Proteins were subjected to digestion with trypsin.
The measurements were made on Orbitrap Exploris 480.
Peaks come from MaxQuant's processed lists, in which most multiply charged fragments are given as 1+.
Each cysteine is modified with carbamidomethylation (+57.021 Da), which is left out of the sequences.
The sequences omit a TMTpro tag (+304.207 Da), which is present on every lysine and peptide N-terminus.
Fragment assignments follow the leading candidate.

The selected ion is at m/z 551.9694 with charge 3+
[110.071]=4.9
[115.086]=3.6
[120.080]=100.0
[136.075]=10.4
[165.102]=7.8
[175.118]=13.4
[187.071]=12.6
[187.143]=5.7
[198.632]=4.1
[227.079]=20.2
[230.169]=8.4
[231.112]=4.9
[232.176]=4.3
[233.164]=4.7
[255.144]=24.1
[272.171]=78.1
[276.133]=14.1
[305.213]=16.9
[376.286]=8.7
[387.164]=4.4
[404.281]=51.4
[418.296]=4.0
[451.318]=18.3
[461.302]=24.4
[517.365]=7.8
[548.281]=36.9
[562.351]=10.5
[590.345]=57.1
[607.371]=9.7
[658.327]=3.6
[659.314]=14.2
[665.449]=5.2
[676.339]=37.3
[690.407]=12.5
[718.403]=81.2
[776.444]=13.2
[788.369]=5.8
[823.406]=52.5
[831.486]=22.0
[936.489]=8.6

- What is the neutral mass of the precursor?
  The m/z less the proton mass (1.00728), all multiplied by 3, is 1652.886 Da.

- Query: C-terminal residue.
  Arginine, symbol R.

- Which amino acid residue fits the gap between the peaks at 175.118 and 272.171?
  Peak-to-peak difference 97.053; matches proline (P), residue mass 97.053.

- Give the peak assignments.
  y1 (175.118), y2 (272.171), y4 (548.281), y5 (676.339), y6 (823.406), y7 (936.489), b1 (404.281), b2 (461.302), b3 (590.345), b4 (718.403), b5 (831.486), y2-NH3 (255.144), y5-H2O (658.327), y5-NH3 (659.314), a1 (376.286), a3 (562.351), a4 (690.407), int(GE) (187.071), int(FQ) (276.133), immonium F (120.080), cleaved tag (305.213)

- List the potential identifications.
  - VGEQLFQFEPR (very high, 99%)

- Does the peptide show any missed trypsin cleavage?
  No site was missed.

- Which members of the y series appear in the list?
  y1, y2, y4, y5, y6 and y7.